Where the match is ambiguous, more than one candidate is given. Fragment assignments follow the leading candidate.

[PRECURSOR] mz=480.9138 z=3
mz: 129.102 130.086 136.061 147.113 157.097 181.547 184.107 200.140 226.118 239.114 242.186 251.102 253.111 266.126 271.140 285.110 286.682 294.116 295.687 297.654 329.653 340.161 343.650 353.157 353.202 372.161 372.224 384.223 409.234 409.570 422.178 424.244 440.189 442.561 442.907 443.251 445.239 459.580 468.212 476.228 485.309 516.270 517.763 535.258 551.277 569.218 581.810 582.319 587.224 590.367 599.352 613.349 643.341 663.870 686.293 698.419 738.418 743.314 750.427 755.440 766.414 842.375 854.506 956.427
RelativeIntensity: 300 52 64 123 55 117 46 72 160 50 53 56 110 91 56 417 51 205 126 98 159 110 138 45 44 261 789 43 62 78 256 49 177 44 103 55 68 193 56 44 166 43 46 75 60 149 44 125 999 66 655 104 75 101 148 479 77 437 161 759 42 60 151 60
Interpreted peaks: y1-H2O 129.102 | y1-NH3 130.086 | y1 147.113 | int(VG) 157.097 | int(PQ) 226.118 | b2 266.126 | int(GVN) 271.140 | b5-H2O^2 285.110 | b5^2 294.116 | b6^2 343.650 | b3 353.157 | b7^2 372.161 | y3 372.224 | int(GVNL) 384.223 | b4-H2O 422.178 | b4 440.189 | precursor-CH4SO^3 459.580 | y4 485.309 | b10^2 535.258 | b5-H2O 569.218 | y5-NH3 582.319 | b5 587.224 | y5 599.352 | b6 686.293 | y6 698.419 | y7-NH3 738.418 | b7 743.314 | y7 755.440 | b8 842.375 | y8 854.506 | b9 956.427
Best match: (cam)-AHSSM(ox)VGVNLPQK (65%) or AH(cam)SSM(ox)VGVNLPQK (5%)
Positional isomers that this scan does not fully resolve.

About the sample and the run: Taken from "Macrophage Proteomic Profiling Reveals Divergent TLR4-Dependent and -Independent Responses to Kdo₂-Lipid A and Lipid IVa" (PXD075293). Material from Mus musculus was analysed. Proteolysis: trypsin. MS/MS on LTQ Orbitrap Elite, fragmentation by HCD.